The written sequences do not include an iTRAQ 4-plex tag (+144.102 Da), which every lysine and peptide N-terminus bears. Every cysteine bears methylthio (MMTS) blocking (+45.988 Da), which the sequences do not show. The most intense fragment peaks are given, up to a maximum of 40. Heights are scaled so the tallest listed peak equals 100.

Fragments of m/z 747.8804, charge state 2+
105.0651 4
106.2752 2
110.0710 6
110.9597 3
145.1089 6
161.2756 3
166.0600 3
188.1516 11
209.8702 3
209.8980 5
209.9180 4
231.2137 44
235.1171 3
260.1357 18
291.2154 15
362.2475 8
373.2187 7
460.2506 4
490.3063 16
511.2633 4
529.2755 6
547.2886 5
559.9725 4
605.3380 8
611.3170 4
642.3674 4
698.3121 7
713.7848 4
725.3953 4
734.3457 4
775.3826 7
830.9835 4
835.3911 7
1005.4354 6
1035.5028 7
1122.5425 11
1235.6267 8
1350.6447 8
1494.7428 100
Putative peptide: DLSSLDDDGAAK [99%]
Mods: only the fixed ones | Elemental formula: C56[13C]6H103N15[15N]2O25 | Matched intensity: 64% | Bonds covered: 10 of 11 | Residues whose order the peaks leave open: G9-A10
Peak identities:
105.0651 4 n/a
106.2752 2 n/a
110.0710 6 n/a
110.9597 3 n/a
145.1089 6 tag ion
161.2756 3 n/a
166.0600 3 n/a
188.1516 11 n/a
209.8702 3 n/a
209.8980 5 n/a
209.9180 4 n/a
231.2137 44 n/a
235.1171 3 n/a
260.1357 18 b1
291.2154 15 y1
362.2475 8 y2
373.2187 7 b2
460.2506 4 b3
490.3063 16 y4
511.2633 4 n/a
529.2755 6 b4-H2O
547.2886 5 b4
559.9725 4 n/a
605.3380 8 y5
611.3170 4 n/a
642.3674 4 b5-H2O
698.3121 7 n/a
713.7848 4 n/a
725.3953 4 n/a
734.3457 4 n/a
775.3826 7 b6
830.9835 4 n/a
835.3911 7 y7
1005.4354 6 b8
1035.5028 7 y9
1122.5425 11 y10
1235.6267 8 y11
1350.6447 8 n/a
1494.7428 100 prec

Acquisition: Species in the dataset: Triticum aestivum and Triticum turgidum subsp. durum. Amylase/trypsin inhibitors (ATIs) were silenced in common wheat (Bobwhite, by RNAi) and durum wheat (Svevo, by CRISPR-Cas9 editing), and controls and silenced lines were compared by several LC-MS/MS quantitation approaches. In this iTRAQ dataset each durum or common wheat repetition combined the control cultivar (two channels) and one silenced line (two channels) in a 4-plex, fractionated into 12 high-pH fractions. Sample details: material: wholemeal flour (grain); extract: total extractable protein (50% 1-propanol, Tris-HCl, DTT), tryptic peptides; itraq mix: control cultivar (114, 116) and ATI-silenced line (115, 117). Enzyme used for proteolysis: trypsin. Instrument used: Q Exactive HF.